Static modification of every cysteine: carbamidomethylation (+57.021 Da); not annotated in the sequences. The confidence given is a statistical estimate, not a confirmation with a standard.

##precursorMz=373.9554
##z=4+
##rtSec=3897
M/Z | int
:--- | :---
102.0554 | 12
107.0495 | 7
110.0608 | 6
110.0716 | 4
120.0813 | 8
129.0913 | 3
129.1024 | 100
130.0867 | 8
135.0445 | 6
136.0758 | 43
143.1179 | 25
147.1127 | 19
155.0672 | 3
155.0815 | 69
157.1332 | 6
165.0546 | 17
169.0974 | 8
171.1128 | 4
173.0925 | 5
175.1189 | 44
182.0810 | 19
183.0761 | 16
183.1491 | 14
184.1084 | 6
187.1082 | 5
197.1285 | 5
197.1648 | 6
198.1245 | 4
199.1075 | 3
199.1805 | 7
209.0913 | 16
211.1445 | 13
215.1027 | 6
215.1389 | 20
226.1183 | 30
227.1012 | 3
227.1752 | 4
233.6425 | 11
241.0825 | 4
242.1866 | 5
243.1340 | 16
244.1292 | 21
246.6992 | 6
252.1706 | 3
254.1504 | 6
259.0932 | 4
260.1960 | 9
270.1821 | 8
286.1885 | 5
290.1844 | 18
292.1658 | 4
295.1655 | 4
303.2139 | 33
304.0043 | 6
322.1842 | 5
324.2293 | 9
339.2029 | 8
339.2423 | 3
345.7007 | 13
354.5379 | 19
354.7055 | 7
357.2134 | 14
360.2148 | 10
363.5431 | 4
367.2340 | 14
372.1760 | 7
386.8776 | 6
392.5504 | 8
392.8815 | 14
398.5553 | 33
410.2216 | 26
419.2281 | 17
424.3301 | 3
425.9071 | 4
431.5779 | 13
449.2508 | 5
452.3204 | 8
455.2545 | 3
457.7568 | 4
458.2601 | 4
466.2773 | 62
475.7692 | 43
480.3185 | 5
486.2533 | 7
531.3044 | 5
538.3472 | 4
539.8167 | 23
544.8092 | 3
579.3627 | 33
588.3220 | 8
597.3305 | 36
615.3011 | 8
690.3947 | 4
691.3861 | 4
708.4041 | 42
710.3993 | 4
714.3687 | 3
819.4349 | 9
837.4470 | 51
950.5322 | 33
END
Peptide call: EAVDKLEELYKR (prob. 0.99)
Mods: none
Monoisotopic mass: 1491.7933 Da
Explained intensity: 58%
Measured neutral mass: 1491.792 Da
Order not shown by the fragments: none
Peaks accounted for:
mz,ion
102.0554,a1
136.0758,immonium Y
143.1179,internal AV-CO
171.1128,internal AV
173.0925,a2
175.1189,y1
183.0761,b2-H2O
187.1082,internal VD-CO
215.1027,internal VD
215.1389,internal LE-CO
233.6425,y3++
241.0825,internal EE-H2O
242.1866,internal KL
243.1340,internal LE
244.1292,internal DK
259.0932,internal EE
286.1885,y2-NH3
290.1844,y4++
292.1658,internal YK
303.2139,y2
345.7007,y5-H2O++
354.7055,y5++
357.2134,internal DKL
360.2148,y8+++
372.1760,internal LEE
398.5553,y9+++
410.2216,y6-H2O++
419.2281,y6++
431.5779,y10+++
449.2508,y3-NH3
455.2545,y11+++
466.2773,y3
475.7692,y7++
486.2533,internal DKLE
531.3044,y8-NH3++
539.8167,y8++
579.3627,y4
588.3220,y9-H2O++
597.3305,y9++
690.3947,y5-H2O
708.4041,y5
819.4349,y6-H2O
837.4470,y6
950.5322,y7

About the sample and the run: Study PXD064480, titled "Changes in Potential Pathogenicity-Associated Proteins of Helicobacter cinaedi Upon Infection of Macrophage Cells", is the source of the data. Sample organism: Helicobacter cinaedi CCUG 18818 = ATCC BAA-847. Experimental condition: strain: ATCC BAA-847. Enzymatic digestion was performed using trypsin. Instrument of acquisition: Q Exactive HF.